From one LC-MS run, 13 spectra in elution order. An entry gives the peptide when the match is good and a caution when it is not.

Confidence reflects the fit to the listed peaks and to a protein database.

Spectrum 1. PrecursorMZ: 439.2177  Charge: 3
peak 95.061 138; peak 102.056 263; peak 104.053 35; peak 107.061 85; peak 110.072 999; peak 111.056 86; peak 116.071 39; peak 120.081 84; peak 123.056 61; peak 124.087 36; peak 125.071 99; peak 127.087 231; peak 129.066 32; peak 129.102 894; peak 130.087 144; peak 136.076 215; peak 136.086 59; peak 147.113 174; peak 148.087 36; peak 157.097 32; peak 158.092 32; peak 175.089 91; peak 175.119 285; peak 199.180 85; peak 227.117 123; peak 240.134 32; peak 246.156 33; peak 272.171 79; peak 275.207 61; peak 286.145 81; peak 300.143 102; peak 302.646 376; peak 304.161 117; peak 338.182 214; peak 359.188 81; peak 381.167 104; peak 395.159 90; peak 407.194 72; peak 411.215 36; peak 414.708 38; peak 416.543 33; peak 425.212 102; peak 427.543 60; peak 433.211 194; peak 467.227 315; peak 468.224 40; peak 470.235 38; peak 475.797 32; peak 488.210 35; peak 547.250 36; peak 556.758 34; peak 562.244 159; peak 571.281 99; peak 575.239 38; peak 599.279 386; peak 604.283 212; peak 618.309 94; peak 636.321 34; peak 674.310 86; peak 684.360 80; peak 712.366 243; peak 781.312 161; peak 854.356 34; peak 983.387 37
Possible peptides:
* (+26.02)-ASREEIHEYR - moderate, 80%
Neutral mass: 1314.631 Da
Assignments: 110.07 immonium H | 599.28 b(5)+ | 302.65 y(4)++ | 467.23 y(3)+ | 175.12 y(1)+ | 102.06 immonium E | 712.37 b(6)+ | 136.08 immonium Y | 338.18 y(2)+ | 604.28 y(4)+ | 433.21 precursor-H2O+++ | 300.14 b(5)++ | 425.21 b(7)++ | 571.28 a(5)+ | 359.19 y(5)++ | 470.24 b(4)+ | 414.71 y(6)-H2O++ | 157.10 a(2)+ | 158.09 y(1)-NH3+

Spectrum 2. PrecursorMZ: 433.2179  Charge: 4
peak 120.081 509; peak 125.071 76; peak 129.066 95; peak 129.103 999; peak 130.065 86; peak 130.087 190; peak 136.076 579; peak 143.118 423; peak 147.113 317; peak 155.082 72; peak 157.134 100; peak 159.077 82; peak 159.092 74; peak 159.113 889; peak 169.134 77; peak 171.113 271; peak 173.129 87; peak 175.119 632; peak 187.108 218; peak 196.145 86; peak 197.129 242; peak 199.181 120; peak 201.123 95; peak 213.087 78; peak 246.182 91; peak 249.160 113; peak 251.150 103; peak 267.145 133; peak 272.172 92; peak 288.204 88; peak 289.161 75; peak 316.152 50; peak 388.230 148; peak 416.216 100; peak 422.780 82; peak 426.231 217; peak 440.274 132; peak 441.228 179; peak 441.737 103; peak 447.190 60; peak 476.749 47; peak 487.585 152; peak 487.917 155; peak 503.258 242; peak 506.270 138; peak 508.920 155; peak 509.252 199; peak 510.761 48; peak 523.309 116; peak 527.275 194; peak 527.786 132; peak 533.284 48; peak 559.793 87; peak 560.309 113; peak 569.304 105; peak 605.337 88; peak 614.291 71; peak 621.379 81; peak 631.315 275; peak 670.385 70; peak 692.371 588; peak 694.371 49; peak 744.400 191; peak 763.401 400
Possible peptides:
* SVETGHLDGVFM(+15.99)HKR as its M+1 isotope - low, 50%
Neutral mass: 1728.842 Da (M+1 peak)
Assignments: 159.11 a(2)+ | 175.12 y(1)+ | 120.08 immonium F | 187.11 b(2)+ | 440.27 y(3)+ | 523.31 y(4)-CH4SO+ | 559.79 y(9)++ | 316.15 b(3)+

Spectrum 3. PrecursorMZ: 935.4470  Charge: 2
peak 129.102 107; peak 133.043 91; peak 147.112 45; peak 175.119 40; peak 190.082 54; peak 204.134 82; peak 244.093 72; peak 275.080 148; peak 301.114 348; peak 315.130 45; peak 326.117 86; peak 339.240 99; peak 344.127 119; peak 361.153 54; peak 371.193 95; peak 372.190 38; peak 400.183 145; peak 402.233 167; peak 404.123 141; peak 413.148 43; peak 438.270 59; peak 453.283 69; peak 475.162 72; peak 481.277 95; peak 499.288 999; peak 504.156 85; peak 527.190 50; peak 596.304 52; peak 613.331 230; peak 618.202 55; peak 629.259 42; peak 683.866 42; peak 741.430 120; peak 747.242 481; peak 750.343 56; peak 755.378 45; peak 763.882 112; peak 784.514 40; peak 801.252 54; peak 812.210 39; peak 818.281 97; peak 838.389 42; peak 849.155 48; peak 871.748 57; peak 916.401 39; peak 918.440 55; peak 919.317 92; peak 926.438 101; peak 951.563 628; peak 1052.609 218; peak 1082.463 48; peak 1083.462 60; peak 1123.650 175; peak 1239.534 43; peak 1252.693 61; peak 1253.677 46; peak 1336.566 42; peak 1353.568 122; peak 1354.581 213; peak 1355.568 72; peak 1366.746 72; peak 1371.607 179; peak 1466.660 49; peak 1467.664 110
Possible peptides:
* C(+39.99)TVC(+57.02)NEATPIKNPPTGK - moderate, 70%
Neutral mass: 1868.879 Da
Assignments: 499.29 y(5)+ | 951.56 y(9)+ | 747.24 b(6)+ | 613.33 y(6)+ | 1052.61 y(10)+ | 1354.58 b(12)-NH3+ | 1371.61 b(12)+ | 1123.65 y(11)+ | 402.23 y(4)+ | 275.08 int(C(+57.02)N) | 404.12 int(C(+57.02)NE) | 741.43 y(7)+ | 344.13 b(3)+ | 763.88 y(14)++ | 129.10 y(1)-H2O+ | 926.44 precursor-H2O++ | 339.24 int(PIK) | 818.28 b(7)+ | 481.28 y(5)-H2O+ | 919.32 b(8)+ | 133.04 immonium C(cam) | 326.12 b(3)-H2O+ | 504.16 b(4)+ | 204.13 y(2)+ | 475.16 int(C(+57.02)NEA) | 1366.75 y(13)+ | 244.09 int(NE) | 453.28 int(PIKN) | 1252.69 y(12)+ | 618.20 b(5)+ | 801.25 b(7)-NH3+ | 361.15 int(TVC(+57.02)) | 596.30 y(6)-NH3+ | 147.11 y(1)+ | 315.13 int(NEA) | 755.38 y(14)-NH3++ | 1239.53 b(11)-H2O+ | 683.87 y(13)++

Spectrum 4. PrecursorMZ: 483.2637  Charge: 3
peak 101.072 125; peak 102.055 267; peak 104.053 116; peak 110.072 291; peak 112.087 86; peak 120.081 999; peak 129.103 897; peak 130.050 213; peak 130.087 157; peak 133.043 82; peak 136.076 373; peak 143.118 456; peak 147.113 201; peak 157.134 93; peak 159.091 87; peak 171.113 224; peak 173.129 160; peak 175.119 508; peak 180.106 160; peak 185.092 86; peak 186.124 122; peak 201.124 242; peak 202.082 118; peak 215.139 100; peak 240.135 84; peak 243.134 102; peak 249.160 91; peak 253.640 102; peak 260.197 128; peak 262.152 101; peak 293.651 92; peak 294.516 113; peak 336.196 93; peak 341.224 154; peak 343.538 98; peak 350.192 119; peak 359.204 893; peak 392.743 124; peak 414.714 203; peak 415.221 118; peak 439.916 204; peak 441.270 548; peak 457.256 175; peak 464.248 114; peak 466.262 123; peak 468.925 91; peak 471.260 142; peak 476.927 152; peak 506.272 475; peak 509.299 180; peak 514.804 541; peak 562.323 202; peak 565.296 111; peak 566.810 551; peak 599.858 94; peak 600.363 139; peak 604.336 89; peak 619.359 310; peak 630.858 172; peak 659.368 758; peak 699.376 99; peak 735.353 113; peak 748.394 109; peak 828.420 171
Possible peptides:
* IGEERATAISLMR as its M+1 isotope - very low, 25%
Neutral mass: 1446.769 Da (M+1 peak)
Assignments: 175.12 y(1)+ | 506.27 y(4)+ | 143.12 a(2)+ | 619.36 y(5)+ | 102.06 immonium E | 171.11 b(2)+ | 414.71 b(8)++ | 828.42 b(8)+ | 476.93 precursor-H2O+++ | 471.26 b(9)++ | 104.05 immonium M | 253.64 y(4)++ | 112.09 immonium R-NH3

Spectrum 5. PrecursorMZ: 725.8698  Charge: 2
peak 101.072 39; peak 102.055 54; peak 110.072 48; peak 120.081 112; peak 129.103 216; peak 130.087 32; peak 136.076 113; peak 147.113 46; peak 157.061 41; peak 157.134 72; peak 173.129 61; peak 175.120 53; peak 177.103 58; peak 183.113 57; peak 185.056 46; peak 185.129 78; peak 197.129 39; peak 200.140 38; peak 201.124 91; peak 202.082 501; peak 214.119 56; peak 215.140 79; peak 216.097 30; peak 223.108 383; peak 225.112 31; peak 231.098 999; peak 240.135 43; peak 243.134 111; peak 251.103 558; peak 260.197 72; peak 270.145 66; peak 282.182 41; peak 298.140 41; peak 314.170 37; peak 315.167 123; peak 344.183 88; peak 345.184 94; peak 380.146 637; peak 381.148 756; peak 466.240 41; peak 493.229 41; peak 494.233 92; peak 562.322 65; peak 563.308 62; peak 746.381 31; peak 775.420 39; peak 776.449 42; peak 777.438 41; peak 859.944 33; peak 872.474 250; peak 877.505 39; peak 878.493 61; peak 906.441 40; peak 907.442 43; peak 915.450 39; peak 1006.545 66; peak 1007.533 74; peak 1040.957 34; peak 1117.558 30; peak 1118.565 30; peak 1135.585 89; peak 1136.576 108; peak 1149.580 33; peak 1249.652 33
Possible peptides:
* SNIEETTISSQ(+0.98)KI - high, 85%
Chemical formula: C60H103N15O26; Mass error: +3.6 ppm; Neutral mass: 1449.725 Da
Assignments: 202.08 b(2)+ | 315.17 b(3)+ | 1136.58 y(10)+ | 1007.53 y(9)+ | 260.20 y(2)+ | 563.31 y(5)+ | 878.49 y(8)+ | 102.06 immonium E | 185.06 b(2)-NH3+ | 298.14 b(3)-NH3+ | 777.44 y(7)+ | 1249.65 y(11)+ | 1118.57 y(10)-H2O+

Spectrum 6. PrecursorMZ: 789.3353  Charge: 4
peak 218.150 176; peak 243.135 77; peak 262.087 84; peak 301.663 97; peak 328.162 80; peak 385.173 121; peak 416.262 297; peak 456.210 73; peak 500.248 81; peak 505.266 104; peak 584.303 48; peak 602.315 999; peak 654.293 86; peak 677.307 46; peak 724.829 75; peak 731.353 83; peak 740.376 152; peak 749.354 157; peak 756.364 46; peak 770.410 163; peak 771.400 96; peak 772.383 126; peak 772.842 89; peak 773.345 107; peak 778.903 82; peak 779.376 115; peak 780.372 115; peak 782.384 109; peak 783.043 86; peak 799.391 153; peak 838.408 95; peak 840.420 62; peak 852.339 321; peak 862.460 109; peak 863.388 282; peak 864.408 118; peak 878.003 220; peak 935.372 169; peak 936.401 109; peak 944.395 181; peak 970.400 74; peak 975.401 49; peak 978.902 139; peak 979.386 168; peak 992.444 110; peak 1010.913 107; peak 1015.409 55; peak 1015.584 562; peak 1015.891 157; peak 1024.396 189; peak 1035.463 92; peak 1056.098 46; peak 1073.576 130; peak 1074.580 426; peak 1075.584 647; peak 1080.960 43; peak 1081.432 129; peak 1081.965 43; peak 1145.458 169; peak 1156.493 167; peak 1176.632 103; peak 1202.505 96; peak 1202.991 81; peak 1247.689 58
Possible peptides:
* SLEC(+57.02)VSHEVDSHYC(+57.02)PSC(+57.02)LENM(+15.99)PSAEAK as its M+2 isotope - high, 90%
Chemical formula: C128H198N36O49S4; Neutral mass: 3153.312 Da (M+2 peak)
Assignments: 602.32 y(6)+ | 852.34 b(14)++ | 863.39 y(8)+ | 1024.40 b(17)++ | 944.40 b(16)++ | 218.15 y(2)+ | 935.37 b(16)-H2O++ | 1145.46 b(19)++ | 1156.49 b(10)+ | 749.35 y(7)+ | 799.39 y(8)-CH4SO+ | 385.17 int(PSAE) | 992.44 y(9)+ | 505.27 y(5)+ | 301.66 y(6)++ | 1202.51 b(20)++ | 731.35 y(7)-H2O+ | 456.21 int(PSAEA) | 1015.41 b(17)-H2O++ | 975.40 y(9)-NH3+ | 584.30 y(6)-H2O+ | 1080.96 b(18)++

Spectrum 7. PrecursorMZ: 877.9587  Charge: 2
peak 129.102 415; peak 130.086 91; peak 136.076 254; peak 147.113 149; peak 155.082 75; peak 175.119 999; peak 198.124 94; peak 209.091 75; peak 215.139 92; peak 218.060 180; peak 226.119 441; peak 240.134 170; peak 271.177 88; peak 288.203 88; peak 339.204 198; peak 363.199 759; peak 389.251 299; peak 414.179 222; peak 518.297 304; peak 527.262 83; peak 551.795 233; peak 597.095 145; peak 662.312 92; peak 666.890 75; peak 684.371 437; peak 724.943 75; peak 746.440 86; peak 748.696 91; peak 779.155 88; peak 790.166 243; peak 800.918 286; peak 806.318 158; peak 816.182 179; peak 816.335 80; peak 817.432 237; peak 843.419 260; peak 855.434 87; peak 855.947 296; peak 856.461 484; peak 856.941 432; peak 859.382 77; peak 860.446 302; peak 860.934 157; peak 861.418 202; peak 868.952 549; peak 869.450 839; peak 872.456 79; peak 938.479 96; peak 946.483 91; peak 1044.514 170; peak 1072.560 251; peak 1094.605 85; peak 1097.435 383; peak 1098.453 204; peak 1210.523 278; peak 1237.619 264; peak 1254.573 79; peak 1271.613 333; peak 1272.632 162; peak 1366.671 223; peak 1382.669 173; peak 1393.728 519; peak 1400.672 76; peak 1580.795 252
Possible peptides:
* (+26.02)-QALQGEREGLEETLR - high, 90%
Mass error: +4.0 ppm; Neutral mass: 1753.903 Da
Assignments: 175.12 y(1)+ | 869.45 precursor-NH3++ | 868.95 precursor-H2O++ | 226.12 b(2)+ | 1271.61 y(11)-NH3+ | 518.30 y(4)+ | 389.25 y(3)+ | 800.92 y(14)++ | 1237.62 b(11)+ | 1580.80 b(14)+ | 551.80 y(9)++ | 1366.67 b(12)+ | 339.20 b(3)+ | 938.48 b(8)+ | 198.12 a(2)+ | 215.14 int(TL) | 946.48 y(8)+ | 271.18 y(2)-NH3+ | 288.20 y(2)+ | 155.08 b(1)+ | 209.09 b(2)-NH3+

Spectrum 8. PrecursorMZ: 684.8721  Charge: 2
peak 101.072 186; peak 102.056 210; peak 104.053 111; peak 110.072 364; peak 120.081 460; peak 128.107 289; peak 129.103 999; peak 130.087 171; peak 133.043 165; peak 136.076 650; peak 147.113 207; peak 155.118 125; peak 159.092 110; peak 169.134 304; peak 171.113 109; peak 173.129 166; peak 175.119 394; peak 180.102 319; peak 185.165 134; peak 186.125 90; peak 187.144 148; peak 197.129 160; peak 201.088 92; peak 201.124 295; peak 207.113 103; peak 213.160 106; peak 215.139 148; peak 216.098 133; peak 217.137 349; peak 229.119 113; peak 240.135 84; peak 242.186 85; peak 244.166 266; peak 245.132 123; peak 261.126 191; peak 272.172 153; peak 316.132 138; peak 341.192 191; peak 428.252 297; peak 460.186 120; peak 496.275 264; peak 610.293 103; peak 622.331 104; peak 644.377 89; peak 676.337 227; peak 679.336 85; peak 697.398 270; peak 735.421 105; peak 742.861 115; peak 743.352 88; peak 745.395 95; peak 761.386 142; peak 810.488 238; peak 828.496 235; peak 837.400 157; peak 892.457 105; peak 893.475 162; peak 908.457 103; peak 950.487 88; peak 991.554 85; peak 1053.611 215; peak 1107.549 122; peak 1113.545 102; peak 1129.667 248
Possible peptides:
* (+42.01)-LC(+57.02)SGVLGTVVHGK - high, 90%
Chemical formula: C59H101N17O18S; Mass error: +4.8 ppm; Neutral mass: 1367.730 Da
Assignments: 129.10 y(1)-H2O+ | 110.07 immonium H | 128.11 a(1)+ | 697.40 y(7)+ | 810.49 y(8)+ | 1053.61 y(11)+ | 147.11 y(1)+ | 341.19 y(3)+ | 130.09 y(1)-NH3+ | 133.04 immonium C(cam) | 316.13 b(2)+ | 460.19 b(4)+ | 186.13 y(2)-H2O+

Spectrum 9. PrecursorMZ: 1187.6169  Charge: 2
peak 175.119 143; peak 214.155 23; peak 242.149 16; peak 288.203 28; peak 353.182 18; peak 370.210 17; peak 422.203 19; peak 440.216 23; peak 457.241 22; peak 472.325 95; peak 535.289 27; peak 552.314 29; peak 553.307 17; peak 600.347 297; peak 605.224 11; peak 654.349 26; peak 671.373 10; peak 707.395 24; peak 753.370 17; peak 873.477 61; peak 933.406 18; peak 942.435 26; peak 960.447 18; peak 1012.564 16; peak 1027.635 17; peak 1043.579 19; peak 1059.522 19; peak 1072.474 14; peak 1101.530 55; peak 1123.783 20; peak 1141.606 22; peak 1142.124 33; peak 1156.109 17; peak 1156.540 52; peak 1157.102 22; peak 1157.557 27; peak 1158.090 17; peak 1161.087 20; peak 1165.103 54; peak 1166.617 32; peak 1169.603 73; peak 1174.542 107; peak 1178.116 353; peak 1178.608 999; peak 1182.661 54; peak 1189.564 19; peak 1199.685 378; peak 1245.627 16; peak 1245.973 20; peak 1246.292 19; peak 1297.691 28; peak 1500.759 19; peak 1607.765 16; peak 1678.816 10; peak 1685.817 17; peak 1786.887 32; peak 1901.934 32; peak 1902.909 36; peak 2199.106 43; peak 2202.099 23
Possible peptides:
* QIQSLTC(+57.02)EVDGLRGTNEALLR as its M+1 isotope - very high, 99%
Chemical formula: C98H169N31O35S; Neutral mass: 2373.219 Da (M+1 peak)
Assignments: 1178.61 precursor-NH3++ | 1199.69 y(11)+ | 1178.12 precursor-H2O++ | 600.35 y(11)++ | 175.12 y(1)+ | 1174.54 b(10)+ | 472.33 y(4)+ | 873.48 y(8)+ | 1182.66 y(11)-NH3+ | 1156.54 b(10)-H2O+ | 2199.11 b(20)+ | 1786.89 y(16)-NH3+ | 552.31 b(5)-H2O+ | 288.20 y(2)+ | 1297.69 y(12)-NH3+ | 654.35 b(6)-NH3+ | 942.44 b(8)-H2O+ | 707.40 y(13)++ | 214.16 a(2)+ | 440.22 b(4)-NH3+ | 457.24 b(4)+ | 1500.76 b(13)+ | 1059.52 b(9)+ | 960.45 b(8)+ | 353.18 b(3)-NH3+ | 370.21 b(3)+ | 1685.82 y(15)-NH3+ | 1012.56 y(9)-NH3+ | 242.15 b(2)+ | 671.37 b(6)+

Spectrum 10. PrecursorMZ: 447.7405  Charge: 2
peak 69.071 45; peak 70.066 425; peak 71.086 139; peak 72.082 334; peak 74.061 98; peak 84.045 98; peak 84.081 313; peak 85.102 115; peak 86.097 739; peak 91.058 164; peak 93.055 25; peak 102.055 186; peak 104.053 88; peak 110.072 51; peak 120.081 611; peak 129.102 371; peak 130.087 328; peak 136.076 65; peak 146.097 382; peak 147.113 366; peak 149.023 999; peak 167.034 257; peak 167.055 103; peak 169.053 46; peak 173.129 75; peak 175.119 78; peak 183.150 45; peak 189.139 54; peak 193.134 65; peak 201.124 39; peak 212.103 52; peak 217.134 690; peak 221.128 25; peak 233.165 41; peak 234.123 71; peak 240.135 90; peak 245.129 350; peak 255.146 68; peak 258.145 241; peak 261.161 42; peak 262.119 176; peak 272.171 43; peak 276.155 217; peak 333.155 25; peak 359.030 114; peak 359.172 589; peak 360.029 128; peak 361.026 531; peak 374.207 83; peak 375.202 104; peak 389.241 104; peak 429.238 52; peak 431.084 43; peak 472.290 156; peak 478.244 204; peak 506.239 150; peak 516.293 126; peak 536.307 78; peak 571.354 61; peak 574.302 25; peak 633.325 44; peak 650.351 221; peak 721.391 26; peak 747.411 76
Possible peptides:
* (+26.02)-FANFIEK - high, 90%
Mass error: +1.9 ppm; Neutral mass: 893.466 Da
Assignments: 86.10 immonium L/I | 217.13 a(2)+ | 120.08 immonium F | 359.17 b(3)+ | 146.10 a(1)+ | 129.10 y(1)-H2O+ | 147.11 y(1)+ | 245.13 b(2)+ | 130.09 y(1)-NH3+ | 84.08 immonium K-NH3 | 258.15 y(2)-H2O+ | 650.35 y(5)+ | 276.16 y(2)+ | 478.24 a(4)+ | 102.06 immonium E | 262.12 int(NF) | 506.24 b(4)+ | 375.20 int(NFI) | 389.24 y(3)+ | 84.05 immonium E-H2O | 536.31 y(4)+ | 234.12 int(NF-CO) | 633.33 y(5)-NH3+ | 261.16 int(FI) | 233.17 int(FI-CO) | 721.39 y(6)+ | 333.16 int(ANF)

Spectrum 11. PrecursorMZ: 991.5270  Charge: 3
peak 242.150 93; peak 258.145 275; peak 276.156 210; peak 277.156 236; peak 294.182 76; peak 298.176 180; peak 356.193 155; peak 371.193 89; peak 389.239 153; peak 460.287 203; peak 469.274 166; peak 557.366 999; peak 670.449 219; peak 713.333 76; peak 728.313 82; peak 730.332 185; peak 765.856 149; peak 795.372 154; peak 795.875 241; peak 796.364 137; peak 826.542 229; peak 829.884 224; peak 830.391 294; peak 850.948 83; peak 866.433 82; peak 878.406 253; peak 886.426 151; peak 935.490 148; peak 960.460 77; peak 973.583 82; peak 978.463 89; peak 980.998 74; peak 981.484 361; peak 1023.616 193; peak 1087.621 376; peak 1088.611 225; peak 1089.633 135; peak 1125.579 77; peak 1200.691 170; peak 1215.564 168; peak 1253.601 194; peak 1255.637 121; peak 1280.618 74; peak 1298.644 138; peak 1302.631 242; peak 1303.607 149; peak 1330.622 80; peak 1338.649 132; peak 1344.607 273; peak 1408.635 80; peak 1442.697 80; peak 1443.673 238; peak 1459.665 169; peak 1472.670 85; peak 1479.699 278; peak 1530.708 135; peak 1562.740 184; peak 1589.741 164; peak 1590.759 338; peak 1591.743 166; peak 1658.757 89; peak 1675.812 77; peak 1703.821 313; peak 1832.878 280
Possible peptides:
* ALGNIC(+57.02)YDSHSLQAQLINM(+15.99)GVIPTLVK as its M+1 isotope - high, 90%
Chemical formula: C130H215N35O40S2; Neutral mass: 2971.559 Da (M+1 peak)
Assignments: 557.37 y(5)+ | 1087.62 y(10)+ | 830.39 b(15)++ isotope | 826.54 y(8)+ | 829.88 b(15)++ | 670.45 y(6)+ | 1023.62 y(10)-CH4SO+ | 730.33 b(13)++ | 1200.69 y(11)+ | 1459.67 b(13)+ | 469.27 b(5)+ | 356.19 b(4)+ | 886.43 b(16)++ | 765.86 b(14)++ | 1298.64 b(24)-NH3++ | 1530.71 b(14)+ | 242.15 b(3)+ | 1658.76 b(15)+ | 973.58 y(9)+

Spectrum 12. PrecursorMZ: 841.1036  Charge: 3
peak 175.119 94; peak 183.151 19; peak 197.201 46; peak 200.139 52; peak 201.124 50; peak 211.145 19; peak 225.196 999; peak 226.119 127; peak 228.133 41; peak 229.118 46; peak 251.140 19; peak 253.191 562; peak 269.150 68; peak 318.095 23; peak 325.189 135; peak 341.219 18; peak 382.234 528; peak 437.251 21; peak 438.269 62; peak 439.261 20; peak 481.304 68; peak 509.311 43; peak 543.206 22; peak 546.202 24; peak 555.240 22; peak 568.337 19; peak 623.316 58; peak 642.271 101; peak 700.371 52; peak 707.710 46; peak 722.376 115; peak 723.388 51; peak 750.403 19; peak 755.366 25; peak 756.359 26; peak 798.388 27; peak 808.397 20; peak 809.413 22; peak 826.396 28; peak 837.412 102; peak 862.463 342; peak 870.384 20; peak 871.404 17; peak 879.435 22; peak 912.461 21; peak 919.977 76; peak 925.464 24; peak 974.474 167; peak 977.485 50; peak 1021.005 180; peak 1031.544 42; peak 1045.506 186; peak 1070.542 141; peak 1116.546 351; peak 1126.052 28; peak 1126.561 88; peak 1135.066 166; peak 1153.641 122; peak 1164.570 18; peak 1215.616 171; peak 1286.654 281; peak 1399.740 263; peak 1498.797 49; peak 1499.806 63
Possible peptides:
* (+26.02)-LLEVSDDPQVLAVAAHDVGEYVR - high, 85%
Mass error: +1.2 ppm; Neutral mass: 2520.289 Da
Assignments: 225.20 a(2)+ | 253.19 b(2)+ | 382.23 b(3)+ | 1116.55 y(10)+ | 862.46 y(16)++ | 1286.65 y(12)+ | 1399.74 y(13)+ | 1045.51 y(9)+ | 1021.01 y(19)++ | 1215.62 y(11)+ | 974.47 y(8)+ | 1135.07 y(21)++ | 1070.54 y(20)++ | 325.19 int(PQV) | 226.12 int(PQ) | 722.38 y(6)+ | 837.41 y(7)+ | 175.12 y(1)+ | 1126.56 y(21)-NH3++ | 919.98 y(17)++ | 481.30 b(4)+ | 1499.81 y(14)+ isotope | 438.27 int(PQVL) | 623.32 y(5)+ | 700.37 y(13)++ | 200.14 int(QV-CO) | 201.12 int(EV-CO) | 977.49 y(18)++ | 1498.80 y(14)+ | 229.12 int(EV) | 509.31 int(PQVLA) | 228.13 int(QV) | 1126.05 y(21)-H2O++ | 798.39 b(7)+ | 318.10 int(SDD) | 437.25 y(3)+ | 568.34 b(5)+ | 341.22 int(QVL)

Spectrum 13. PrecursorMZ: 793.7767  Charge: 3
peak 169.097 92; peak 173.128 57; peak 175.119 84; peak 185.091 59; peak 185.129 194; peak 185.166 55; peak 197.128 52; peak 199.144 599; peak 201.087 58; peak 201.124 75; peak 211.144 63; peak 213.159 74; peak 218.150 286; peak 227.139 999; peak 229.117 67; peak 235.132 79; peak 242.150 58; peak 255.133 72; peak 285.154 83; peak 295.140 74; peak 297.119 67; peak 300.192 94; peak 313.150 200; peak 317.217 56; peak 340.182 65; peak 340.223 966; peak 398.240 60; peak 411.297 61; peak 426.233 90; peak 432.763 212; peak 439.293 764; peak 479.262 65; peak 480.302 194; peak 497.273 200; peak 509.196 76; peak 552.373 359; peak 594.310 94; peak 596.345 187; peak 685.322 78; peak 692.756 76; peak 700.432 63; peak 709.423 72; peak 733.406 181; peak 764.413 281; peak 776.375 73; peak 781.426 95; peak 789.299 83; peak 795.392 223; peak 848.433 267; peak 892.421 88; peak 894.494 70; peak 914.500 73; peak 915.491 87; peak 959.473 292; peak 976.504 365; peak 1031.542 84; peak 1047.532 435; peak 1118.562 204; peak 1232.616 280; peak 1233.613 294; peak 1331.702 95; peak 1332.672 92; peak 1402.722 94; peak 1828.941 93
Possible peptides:
* (+26.02)-SLLVIPNTLAVNAAQDSTDLVAK - high, 90%
Mass error: +1.1 ppm; Neutral mass: 2378.308 Da
Assignments: 227.14 b(2)+ | 340.22 b(3)+ | 439.29 b(4)+ | 199.14 a(2)+ | 1047.53 y(10)+ | 976.50 y(9)+ | 552.37 b(5)+ | 1233.61 y(12)+ isotope | 959.47 y(9)-NH3+ | 218.15 y(2)+ | 1232.62 y(12)+ | 848.43 y(8)+ | 1118.56 y(11)+ | 313.15 int(PNT) | 497.27 int(PNTLA) | 185.13 int(LA) | 596.35 int(PNTLAV) | 733.41 y(7)+ | 1331.70 y(13)+ | 300.19 y(3)-NH3+ | 1402.72 y(14)+ | 426.23 int(IPNT) | 285.15 int(AVN) | 201.12 y(2)-NH3+ | 295.14 int(PNT-H2O) | 213.16 int(LV) | 229.12 int(DL) | 211.14 int(IP) | 411.30 a(4)+ | 398.24 int(LAVN) | 317.22 y(3)+ | 185.17 int(LV-CO)

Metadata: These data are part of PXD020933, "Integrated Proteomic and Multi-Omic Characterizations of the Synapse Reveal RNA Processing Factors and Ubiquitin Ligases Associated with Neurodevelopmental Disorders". Organisms in this study: Homo sapiens and Mus musculus. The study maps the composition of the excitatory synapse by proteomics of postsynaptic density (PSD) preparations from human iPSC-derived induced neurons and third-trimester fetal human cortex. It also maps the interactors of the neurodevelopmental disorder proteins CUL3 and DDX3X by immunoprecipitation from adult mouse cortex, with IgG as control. The sample: strain: hiPSC-derived induced neurons; material: induced neurons; time: 3 weeks; extract: postsynaptic density fraction. Protein digestion was performed with trypsin. For these measurements the instrument was Q Exactive and fragmentation was done by HCD.